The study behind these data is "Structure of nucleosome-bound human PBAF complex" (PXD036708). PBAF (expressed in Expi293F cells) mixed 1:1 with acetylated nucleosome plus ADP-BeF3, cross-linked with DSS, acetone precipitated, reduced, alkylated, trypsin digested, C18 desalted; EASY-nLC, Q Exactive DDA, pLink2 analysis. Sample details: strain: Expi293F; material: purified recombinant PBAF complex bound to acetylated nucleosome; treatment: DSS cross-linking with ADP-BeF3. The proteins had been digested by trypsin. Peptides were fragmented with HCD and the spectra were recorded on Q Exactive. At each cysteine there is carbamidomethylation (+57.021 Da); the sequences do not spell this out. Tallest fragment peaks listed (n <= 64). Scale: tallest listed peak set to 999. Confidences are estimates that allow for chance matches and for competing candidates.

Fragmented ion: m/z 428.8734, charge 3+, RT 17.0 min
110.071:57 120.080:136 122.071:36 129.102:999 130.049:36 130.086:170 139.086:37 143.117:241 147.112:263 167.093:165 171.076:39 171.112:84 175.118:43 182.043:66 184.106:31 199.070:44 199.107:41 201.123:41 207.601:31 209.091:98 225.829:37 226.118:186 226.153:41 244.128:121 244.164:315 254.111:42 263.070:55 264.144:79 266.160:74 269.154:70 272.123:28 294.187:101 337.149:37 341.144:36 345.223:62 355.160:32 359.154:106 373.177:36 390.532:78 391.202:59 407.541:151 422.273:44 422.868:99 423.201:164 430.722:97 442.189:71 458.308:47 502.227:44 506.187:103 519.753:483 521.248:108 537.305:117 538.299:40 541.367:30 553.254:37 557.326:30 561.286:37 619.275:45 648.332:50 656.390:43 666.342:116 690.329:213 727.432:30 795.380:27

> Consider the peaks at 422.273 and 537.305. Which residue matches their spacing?
The difference is 115.032, which corresponds to aspartate (D), residue mass 115.027.

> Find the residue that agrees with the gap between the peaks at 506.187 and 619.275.
Subtraction gives 113.088, which matches the residue mass of leucine or isoleucine (L/I) (113.084).

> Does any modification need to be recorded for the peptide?
Yes, it carries oxidation on M4.

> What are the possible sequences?
DKDM(+15.99)LEDKFK [0.99]

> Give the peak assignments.
147.112 y1, 422.273 y3, 537.305 y4, 269.154 y4^2+, 666.342 y5, 521.248 y8^2+, 390.532 y9^3+, 244.128 b2, 359.154 b3, 506.187 b4, 619.275 b5, 129.102 y1-18, 130.086 y1-17, 648.332 y5-18, 226.118 b2-18, 341.144 b3-18, 171.076 b3-18^2+, 442.189 b4-64, 407.541 precursor-64^3+, 422.868 precursor-18^3+, 423.201 precursor-17^3+, 120.080 F immonium